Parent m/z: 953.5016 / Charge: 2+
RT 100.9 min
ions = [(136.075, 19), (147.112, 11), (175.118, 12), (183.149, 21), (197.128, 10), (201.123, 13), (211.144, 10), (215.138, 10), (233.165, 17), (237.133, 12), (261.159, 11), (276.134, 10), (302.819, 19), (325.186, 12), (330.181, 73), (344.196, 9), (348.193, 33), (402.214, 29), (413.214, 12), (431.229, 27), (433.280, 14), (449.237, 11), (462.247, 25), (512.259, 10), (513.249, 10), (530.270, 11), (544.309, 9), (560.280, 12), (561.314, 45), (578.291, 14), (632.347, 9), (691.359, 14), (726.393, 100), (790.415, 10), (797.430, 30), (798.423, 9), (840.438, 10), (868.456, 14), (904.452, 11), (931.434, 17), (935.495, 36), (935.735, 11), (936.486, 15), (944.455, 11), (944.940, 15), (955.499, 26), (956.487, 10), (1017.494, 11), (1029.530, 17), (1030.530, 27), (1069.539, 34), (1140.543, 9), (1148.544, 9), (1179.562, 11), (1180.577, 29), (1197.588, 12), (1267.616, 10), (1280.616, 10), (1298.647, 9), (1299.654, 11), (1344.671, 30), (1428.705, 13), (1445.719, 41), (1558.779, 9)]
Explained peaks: internal PV = 197.13, b2 = 201.12, internal IT = 215.14, internal FI-CO = 233.17, internal HV = 237.13, internal FI = 261.16, internal FQ = 276.13, internal PVQ = 325.19, b3-H2O = 330.18, b3 = 348.19, y3 = 402.21, internal SFIT = 449.24, internal PVQH = 462.25, y4-H2O = 512.26, y4-NH3 = 513.25, y4 = 530.27, b5-H2O = 544.31, internal PVQHV = 561.31, y6 = 726.39, y7 = 797.43, y8 = 868.46, y9 = 955.50, y10 = 1069.54, y11 = 1197.59, y12 = 1344.67, y13-NH3 = 1428.71, y13 = 1445.72, y14 = 1558.78
Putative peptide: LSFITFQNSAAPVQHVF (0.90)
Chemical formula: C90H132N22O24; Precursor mass error: +5.3 ppm; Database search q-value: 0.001; Source protein: Galectin-9 (Lgals9, O08573); Residues: 141-157; Protein's organism: Mus musculus; Precursor neutral mass: 1904.989 Da

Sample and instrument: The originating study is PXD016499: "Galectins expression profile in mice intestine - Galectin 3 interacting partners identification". Source organism: Mus musculus. The sample: strain: C57BL/6; material: jejunum enterocytes. Digested with trypsin. Fragmentation = HCD.